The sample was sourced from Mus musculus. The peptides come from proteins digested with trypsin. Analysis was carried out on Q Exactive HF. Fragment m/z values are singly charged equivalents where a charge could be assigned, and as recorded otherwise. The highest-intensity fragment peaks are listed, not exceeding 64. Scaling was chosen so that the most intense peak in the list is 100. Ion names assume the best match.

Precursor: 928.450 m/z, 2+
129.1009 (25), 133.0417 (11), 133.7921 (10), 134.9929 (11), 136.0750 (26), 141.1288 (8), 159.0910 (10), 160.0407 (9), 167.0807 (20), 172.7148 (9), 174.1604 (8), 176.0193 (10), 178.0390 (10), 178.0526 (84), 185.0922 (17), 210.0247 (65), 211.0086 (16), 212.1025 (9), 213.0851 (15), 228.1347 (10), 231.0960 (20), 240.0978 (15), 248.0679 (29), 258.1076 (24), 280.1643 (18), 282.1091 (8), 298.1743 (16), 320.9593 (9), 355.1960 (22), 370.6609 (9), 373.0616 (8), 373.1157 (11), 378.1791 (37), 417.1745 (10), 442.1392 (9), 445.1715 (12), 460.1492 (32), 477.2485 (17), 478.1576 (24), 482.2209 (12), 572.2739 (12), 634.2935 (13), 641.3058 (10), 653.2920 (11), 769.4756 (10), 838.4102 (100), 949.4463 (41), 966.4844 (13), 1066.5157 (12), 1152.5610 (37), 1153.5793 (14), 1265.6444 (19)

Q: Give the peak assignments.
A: y3 +C(+57.02)AK (378.1791), y4 +V (477.2485), y7 +PTY (838.4102), y8 +Q (966.4844), y10 +SV (1152.5610), y11 +L (1265.6444), b2 +SC(+57.02) (248.0679), b4 +TE (478.1576), y1-H2O (129.1009), y8-NH3 (949.4463), b4-H2O (460.1492), imm(C(cam)) (133.0417), imm(Y) (136.0750)

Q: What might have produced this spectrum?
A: SC(+57.02)TEILSVQPTYVC(+57.02)AK
How sure: confident

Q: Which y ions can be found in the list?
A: y3, y4, y7, y8, y10 and y11.

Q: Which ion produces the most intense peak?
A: m/z 838.4102 corresponds to y7, i.e. the last 7 residues (PTYVCAK), charge 1+.